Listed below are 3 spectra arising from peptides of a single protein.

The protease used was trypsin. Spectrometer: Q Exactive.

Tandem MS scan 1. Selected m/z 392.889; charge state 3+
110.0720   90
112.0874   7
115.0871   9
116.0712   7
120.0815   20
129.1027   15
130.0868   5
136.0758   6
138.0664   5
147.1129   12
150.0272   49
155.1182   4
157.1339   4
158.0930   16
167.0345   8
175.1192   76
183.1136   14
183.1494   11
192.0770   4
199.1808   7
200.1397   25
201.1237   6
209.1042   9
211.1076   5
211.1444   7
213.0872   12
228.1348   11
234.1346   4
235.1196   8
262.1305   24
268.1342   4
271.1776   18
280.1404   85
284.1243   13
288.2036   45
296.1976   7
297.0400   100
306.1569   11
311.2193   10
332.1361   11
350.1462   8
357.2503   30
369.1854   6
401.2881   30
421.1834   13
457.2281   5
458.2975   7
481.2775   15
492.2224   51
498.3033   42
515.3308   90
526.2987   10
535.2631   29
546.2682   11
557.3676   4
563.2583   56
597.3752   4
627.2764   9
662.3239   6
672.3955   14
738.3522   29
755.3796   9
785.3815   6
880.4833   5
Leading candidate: AAHPDAVNLLR
Match probability: 0.98
Matched peaks: 110.0720 (imm H) | 112.0874 (imm R-NH3) | 115.0871 (a2) | 158.0930 (y1-NH3) | 175.1192 (y1) | 200.1397 (int(NL-CO)) | 209.1042 (int(AH)) | 213.0872 (int(PD)) | 228.1348 (int(NL)) | 235.1196 (int(HP)) | 262.1305 (b3-H2O) | 271.1776 (y2-NH3) | 280.1404 (b3) | 284.1243 (int(PDA)) | 288.2036 (y2) | 306.1569 (int(AHP)) | 350.1462 (int(HPD)) | 401.2881 (y3) | 421.1834 (int(AHPD)) | 492.2224 (b5) | 498.3033 (y4-NH3) | 515.3308 (y4) | 535.2631 (a6) | 563.2583 (b6) | 597.3752 (y5-NH3) | 662.3239 (b7) | 880.4833 (y8-NH3)

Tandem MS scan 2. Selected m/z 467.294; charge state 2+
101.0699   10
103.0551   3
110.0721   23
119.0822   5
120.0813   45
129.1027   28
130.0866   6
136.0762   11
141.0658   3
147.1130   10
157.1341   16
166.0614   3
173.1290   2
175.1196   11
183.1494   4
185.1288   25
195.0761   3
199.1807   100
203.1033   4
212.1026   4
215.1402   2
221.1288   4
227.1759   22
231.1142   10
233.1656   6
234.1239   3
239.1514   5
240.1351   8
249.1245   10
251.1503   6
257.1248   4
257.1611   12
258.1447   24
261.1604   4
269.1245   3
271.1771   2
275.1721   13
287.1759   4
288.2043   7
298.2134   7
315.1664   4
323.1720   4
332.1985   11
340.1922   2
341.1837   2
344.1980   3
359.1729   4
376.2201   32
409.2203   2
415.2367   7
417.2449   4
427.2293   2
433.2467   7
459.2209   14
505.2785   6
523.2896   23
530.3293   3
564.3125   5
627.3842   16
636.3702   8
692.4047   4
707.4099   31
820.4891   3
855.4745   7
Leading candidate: LIALFTQK
Match probability: 0.99
Matched peaks: 101.0699 (imm Q) | 120.0813 (imm F) | 129.1027 (y1-H2O) | 130.0866 (y1-NH3) | 147.1130 (y1) | 157.1341 (int(IA-CO)) | 185.1288 (int(IA)) | 199.1807 (a2) | 221.1288 (int(FT-CO)) | 227.1759 (b2) | 231.1142 (int(FT-H2O)) | 233.1656 (int(LF-CO)) | 249.1245 (int(FT)) | 257.1611 (y2-H2O) | 258.1447 (y2-NH3) | 261.1604 (int(LF)) | 275.1721 (y2) | 298.2134 (b3) | 332.1985 (int(ALF)) | 376.2201 (y3) | 433.2467 (int(ALFT)) | 505.2785 (y4-H2O) | 523.2896 (y4) | 636.3702 (y5) | 707.4099 (y6) | 820.4891 (y7)

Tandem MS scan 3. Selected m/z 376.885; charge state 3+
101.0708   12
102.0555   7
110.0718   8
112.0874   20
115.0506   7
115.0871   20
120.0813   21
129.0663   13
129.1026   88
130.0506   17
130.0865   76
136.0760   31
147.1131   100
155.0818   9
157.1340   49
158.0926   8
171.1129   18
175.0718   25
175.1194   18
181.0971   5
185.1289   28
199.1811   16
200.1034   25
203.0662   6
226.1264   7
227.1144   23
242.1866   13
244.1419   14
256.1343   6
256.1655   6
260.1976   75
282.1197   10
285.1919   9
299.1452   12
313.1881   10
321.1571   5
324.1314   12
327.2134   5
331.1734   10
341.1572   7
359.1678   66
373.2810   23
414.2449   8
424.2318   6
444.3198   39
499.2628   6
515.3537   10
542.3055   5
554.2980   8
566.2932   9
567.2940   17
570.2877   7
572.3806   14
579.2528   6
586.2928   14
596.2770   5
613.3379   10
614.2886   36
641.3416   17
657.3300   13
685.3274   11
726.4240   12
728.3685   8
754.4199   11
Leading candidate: DSRPTGAALLK
Match probability: 0.99
Matched peaks: 101.0708 (int(GA-CO)) | 112.0874 (imm R-NH3) | 129.0663 (int(GA)) | 129.1026 (y1-H2O) | 130.0865 (y1-NH3) | 147.1131 (y1) | 157.1340 (int(AL-CO)) | 175.0718 (a2) | 185.1289 (int(AL)) | 200.1034 (int(GAA)) | 203.0662 (b2) | 242.1866 (y2-H2O) | 244.1419 (int(SR)) | 256.1655 (int(AAL)) | 260.1976 (y2) | 313.1881 (int(GAAL)) | 331.1734 (a3) | 341.1572 (b3-H2O) | 359.1678 (b3) | 373.2810 (y3) | 444.3198 (y4) | 515.3537 (y5) | 572.3806 (y6) | 586.2928 (a6) | 596.2770 (b6-H2O) | 614.2886 (b6) | 657.3300 (a7) | 685.3274 (b7)

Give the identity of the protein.
Alpha-D-phosphohexomutase alpha/beta/alpha domain-containing protein (HMPREF9195_00290, A0AA87TH41, Treponema medium).

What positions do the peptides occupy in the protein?
DSRPTGAALLK (73-83), LIALFTQK (157-164), AAHPDAVNLLR (167-177).

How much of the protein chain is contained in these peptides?
Coverage 5% (30/622 residues).